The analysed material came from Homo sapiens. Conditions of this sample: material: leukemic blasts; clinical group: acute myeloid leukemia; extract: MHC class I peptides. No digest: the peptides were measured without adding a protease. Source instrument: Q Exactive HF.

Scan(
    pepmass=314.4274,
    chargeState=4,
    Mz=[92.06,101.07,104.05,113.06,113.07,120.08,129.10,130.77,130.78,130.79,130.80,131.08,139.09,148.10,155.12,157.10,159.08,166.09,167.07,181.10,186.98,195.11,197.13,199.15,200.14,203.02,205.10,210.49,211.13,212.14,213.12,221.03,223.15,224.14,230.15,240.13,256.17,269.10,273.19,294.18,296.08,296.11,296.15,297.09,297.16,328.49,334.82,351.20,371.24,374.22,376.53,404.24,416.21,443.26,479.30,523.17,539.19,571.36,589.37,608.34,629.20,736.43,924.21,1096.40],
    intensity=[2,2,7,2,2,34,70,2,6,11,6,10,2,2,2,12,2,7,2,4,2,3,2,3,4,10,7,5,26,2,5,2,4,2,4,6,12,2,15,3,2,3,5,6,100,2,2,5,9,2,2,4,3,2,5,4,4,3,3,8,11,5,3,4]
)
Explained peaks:
166.09 → y1 +F
294.18 → y2 +K
351.20 → y3 +G
479.30 → y4 +K
608.34 → y5 +E
736.43 → y6 +K
404.24 → y7^2 +A
230.15 → b2 +KT
181.10 → b3^2 +M
212.14 → b2-18
213.12 → b2-17
104.05 → M immonium
120.08 → F immonium
Best candidate: KTMSAKEKGKF, confident
Modifications: none
Monoisotopic mass: 1253.6802 Da
Backbone bonds with an ion: 9 of 10
Residues the ladder does not order: K1-T2